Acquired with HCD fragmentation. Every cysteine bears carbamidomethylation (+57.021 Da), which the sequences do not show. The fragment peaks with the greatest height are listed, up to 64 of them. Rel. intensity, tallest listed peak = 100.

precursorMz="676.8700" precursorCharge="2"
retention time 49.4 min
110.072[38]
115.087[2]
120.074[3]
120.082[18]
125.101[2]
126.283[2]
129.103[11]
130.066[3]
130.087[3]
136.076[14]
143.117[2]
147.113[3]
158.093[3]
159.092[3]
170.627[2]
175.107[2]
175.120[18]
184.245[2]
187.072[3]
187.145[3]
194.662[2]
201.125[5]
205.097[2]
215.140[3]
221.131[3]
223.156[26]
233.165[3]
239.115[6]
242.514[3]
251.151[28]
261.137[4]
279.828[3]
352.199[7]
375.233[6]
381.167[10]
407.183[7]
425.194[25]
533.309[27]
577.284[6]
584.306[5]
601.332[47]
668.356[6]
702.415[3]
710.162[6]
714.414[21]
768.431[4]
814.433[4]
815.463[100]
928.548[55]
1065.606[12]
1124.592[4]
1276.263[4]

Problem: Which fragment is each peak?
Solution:
175.12 y_1+ +R
375.23 y_3+ +SL
601.33 y_5+ +PE
714.41 y_6+ +I
815.46 y_7+ +T
928.55 y_8+ +I
1065.61 y_9+ +H
533.31 y_9++
425.19 b_3+ +WTH
158.09 y_1-NH3+
584.31 y_5-NH3+
407.18 b_3-H2O+
668.36 prec-NH3++
187.15 int(IT-CO)
201.13 int(SL)
215.14 int(IT)
223.16 int(HI-CO)
239.12 int(TH)
251.15 int(HI)
352.20 int(THI)
110.07 Imm-H
159.09 Imm-W

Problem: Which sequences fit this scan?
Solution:
#1 WTHITIPESLR, probability 0.99